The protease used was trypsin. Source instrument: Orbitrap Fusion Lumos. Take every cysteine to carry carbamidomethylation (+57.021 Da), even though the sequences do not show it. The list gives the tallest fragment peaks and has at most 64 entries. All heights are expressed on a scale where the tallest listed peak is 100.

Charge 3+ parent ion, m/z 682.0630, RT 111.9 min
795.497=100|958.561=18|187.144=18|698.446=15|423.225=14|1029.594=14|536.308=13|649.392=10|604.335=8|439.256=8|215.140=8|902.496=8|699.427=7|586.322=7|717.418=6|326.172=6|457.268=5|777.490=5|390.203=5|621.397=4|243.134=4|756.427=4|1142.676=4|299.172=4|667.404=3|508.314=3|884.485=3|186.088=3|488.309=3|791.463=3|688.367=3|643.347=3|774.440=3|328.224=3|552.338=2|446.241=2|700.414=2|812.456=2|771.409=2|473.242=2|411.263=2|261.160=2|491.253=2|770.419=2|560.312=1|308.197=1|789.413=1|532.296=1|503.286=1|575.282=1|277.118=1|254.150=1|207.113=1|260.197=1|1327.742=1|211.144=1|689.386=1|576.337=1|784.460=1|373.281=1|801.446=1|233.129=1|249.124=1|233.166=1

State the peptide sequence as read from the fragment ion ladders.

Precursor m/z = 682.0630, charge = 3+, neutral mass = 2043.167 Da.

y ladder, starting at 19.018 for water plus a proton, read from the C-terminus:
y2 260.197: +241.179 = tentatively K + L/I, order unknown
y3 373.281: +113.084 = L/I
y4 488.309: +115.028 = D
y6 698.446: +210.137 = tentatively L/I + P, order unknown
y7 795.497: +97.051 = P
y8 958.561: +163.064 = Y
y9 1029.594: +71.033 = A
y10 1142.676: +113.082 = L/I
Subtracting the last y ion from MH+: 901.50 = a stretch that the mass alone does not identify

From a start of one proton (1.007), the b ions read from the N-terminal end:
b2 215.140: +214.133 = tentatively L/I + T, order unknown
b3 328.224: +113.084 = L/I
b4 457.268: +129.044 = E
b5 604.335: +147.067 = F
b6 717.418: +113.083 = L/I
b7 774.440: +57.022 = G
b8 902.496: +128.056 = Q

Partial sequence: [gap 214.133]LEFLGQLAYP[gap 210.137]DL[gap 241.179]. L is written for L/I.

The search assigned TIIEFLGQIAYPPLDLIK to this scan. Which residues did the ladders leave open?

TI weighs 214.132, for the gap of 214.133.
PL weighs 210.137, for the gap of 210.137.
IK weighs 241.179, for the gap of 241.179.
Whole peptide: calculated 2043.166 Da, measured 2043.167.

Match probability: 0.99
Fragment assignments:
* 260.20 = y2
* 373.28 = y3
* 187.14 = y3²⁺
* 488.31 = y4
* 698.45 = y6
* 795.50 = y7
* 958.56 = y8
* 1029.59 = y9
* 1142.68 = y10
* 215.14 = b2
* 328.22 = b3
* 457.27 = b4
* 604.34 = b5
* 717.42 = b6
* 774.44 = b7
* 902.50 = b8
* 777.49 = y7-H2O
* 439.26 = b4-H2O
* 586.32 = b5-H2O
* 756.43 = b7-H2O
* 884.49 = b8-H2O
* 576.34 = a5
* 186.09 = int(GQ)
* 211.14 = int(PL)
* 233.17 = int(FL-CO)
* 243.13 = int(IE)
* 249.12 = int(EF-CO)
* 261.16 = int(FL)
* 277.12 = int(EF)
* 299.17 = int(LGQ)
* 308.20 = int(PPL)
* 326.17 = int(PLD)
* 390.20 = int(IEF)
* 423.23 = int(PPLD)
* 446.24 = int(FLGQ)
* 503.29 = int(IIEF)
* 536.31 = int(PPLDL)
* 552.34 = int(PLDLI)
* 649.39 = int(PPLDLI)